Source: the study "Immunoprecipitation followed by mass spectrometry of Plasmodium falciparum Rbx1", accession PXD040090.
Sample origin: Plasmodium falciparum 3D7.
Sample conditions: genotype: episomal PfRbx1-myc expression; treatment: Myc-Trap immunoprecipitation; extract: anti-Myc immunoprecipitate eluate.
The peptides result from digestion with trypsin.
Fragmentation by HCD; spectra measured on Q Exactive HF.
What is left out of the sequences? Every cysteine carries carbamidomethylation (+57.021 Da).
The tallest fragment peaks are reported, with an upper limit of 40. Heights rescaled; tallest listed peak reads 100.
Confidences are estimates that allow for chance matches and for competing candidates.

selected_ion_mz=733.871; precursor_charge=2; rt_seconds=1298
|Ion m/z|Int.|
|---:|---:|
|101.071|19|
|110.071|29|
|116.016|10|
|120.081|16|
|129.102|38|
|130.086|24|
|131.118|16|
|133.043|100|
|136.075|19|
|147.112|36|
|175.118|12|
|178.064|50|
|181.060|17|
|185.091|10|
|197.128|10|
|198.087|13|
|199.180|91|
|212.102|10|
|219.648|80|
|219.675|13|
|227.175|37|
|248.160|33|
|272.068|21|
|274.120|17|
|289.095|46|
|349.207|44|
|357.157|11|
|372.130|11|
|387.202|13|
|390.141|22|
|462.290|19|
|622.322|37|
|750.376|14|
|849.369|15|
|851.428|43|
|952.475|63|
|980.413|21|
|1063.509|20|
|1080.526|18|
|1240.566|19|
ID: LLCQTTQCLTTK
Match confidence: 0.99
PTMs: only the fixed ones | Elemental formula: C60H107N17O21S2 | Theoretical neutral mass: 1465.7269 Da | Bonds covered: 10 of 11 | Protein: Dynamin N-terminal domain-containing protein (PF3D7_0821000, Q8IB44) | Protein positions: 285-296 | Organism: Plasmodium falciparum | Observed mass: 1465.727 Da
Peak identities: immonium C(cam) 133.043; a2 199.180; y8 952.475; internal CQ 289.095; y3 349.207; y7 851.428; y1-H2O 129.102; y5 622.322; b2 227.175; y1 147.112; y2 248.160; y1-NH3 130.086; internal CQT 390.141; y9-NH3 1063.509; y4 462.290; immonium Q 101.071; y10 1240.566; y9 1080.526; internal LC 274.120; y6 750.376; b3 387.202; internal CQT-H2O 372.130